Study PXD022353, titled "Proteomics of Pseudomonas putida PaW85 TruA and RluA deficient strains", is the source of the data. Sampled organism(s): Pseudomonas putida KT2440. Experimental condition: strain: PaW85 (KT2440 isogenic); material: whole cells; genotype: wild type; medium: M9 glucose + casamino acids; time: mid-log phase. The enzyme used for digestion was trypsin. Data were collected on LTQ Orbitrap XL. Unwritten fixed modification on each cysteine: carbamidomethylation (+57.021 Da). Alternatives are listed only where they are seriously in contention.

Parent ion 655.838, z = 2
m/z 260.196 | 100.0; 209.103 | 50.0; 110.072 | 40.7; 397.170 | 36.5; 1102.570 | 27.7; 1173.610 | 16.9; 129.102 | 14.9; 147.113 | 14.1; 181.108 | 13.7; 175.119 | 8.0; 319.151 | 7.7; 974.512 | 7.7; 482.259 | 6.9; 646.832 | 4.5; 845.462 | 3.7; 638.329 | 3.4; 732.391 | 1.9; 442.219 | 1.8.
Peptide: HAQELVESLER (prob. 0.99)
Modifications: none | Theoretical neutral mass: 1309.6626 Da | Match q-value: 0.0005 | Protein match: Protein phosphatase CheZ (cheZ, Q88EW3) | Species: Pseudomonas putida | Neutral mass: 1309.661 Da | Residues whose order the peaks leave open: V6-E10
What each peak is:
mz,ion
209.10,b2
110.07,imm H
1102.57,y9
1173.61,y10
181.11,a2
175.12,y1
319.15,b3-H2O
974.51,y8
646.83,prec-H2O++
845.46,y7
732.39,y6